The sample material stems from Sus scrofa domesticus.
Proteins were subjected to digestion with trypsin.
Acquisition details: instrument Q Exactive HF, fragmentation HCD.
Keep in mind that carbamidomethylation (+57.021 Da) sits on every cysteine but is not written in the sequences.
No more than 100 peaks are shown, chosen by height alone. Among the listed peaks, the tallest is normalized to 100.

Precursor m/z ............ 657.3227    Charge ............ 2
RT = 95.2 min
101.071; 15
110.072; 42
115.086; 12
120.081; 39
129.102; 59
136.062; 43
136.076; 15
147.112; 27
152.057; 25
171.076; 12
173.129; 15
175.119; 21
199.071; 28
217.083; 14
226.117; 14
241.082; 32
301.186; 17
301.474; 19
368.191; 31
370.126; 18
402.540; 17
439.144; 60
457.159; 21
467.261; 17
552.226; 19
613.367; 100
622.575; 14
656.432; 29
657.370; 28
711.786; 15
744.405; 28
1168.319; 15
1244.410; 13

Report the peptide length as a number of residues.
12 residues in total.

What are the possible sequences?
{"[Gln->pyro-Glu]-QEESLMPAQAVK": "secure, 99%"}

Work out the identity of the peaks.
Imm-Q 101.07
y1-H2O 129.10
y1 147.11
b2 241.08
int. PAQA 368.19
b3 370.13
b4-H2O 439.14
b4 457.16
int. PAQAV 467.26
b5-H2O 552.23
y6 613.37
y7 744.41

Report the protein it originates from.
EH domain-containing protein 1 (EHD1, A0A4X1V6R3), residues 466 to 477 (shared; other genes: 2).